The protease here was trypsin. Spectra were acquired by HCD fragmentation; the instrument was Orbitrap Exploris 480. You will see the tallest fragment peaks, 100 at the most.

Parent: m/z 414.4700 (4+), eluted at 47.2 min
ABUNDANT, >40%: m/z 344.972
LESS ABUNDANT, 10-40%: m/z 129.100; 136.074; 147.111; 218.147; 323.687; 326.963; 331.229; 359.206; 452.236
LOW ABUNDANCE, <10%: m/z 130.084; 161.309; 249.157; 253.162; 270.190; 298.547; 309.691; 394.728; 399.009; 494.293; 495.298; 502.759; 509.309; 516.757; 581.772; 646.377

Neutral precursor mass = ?
That works out to 1653.851 Da: (m/z − 1.00728) × 4.

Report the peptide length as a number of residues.
Residues: 15.

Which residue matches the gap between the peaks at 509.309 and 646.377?
Gap: 137.068 | Match: histidine (H) | Residue mass: 137.059

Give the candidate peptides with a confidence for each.
IRPAAHAADEEYIAK
Estimated confidence: firm

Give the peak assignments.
[(147.111, "y1+"), (218.147, "y2+"), (331.229, "y3+"), (494.293, "y4+"), (270.190, "b2+"), (509.309, "b5+"), (646.377, "b6+"), (323.687, "b6++"), (359.206, "b7++"), (394.728, "b8++"), (452.236, "b9++"), (516.757, "b10++"), (129.100, "y1-H2O+"), (130.084, "y1-NH3+"), (253.162, "b2-NH3+"), (136.074, "imm. Y")]